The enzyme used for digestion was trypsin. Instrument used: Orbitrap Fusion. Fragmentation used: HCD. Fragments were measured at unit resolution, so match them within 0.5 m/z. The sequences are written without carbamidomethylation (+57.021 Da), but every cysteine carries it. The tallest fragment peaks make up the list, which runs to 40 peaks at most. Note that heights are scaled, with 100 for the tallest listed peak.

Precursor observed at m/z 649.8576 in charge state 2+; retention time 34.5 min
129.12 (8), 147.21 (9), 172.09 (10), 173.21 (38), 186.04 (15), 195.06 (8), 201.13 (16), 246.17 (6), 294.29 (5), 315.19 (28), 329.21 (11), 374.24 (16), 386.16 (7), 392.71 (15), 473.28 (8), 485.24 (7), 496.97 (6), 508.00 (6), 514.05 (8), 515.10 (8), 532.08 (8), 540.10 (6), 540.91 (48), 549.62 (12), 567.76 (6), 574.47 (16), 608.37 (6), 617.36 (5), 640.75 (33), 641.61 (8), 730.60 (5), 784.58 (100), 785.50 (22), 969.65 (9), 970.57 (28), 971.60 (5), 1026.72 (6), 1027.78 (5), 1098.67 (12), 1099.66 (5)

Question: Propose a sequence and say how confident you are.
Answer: TVQGEPLTVQAR [firm]

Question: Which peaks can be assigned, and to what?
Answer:
173.21: a2
201.13: b2
246.17: y2
329.21: b3
374.24: y3
386.16: b4
392.71: y7++
473.28: y4
540.91: y10-H2O++
574.47: y5
640.75: precursor-H2O++
784.58: y7
785.50: y7 iso1
970.57: y9
971.60: y9 iso1
1098.67: y10
1099.66: y10 iso1

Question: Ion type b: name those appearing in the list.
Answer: b2, b3 and b4.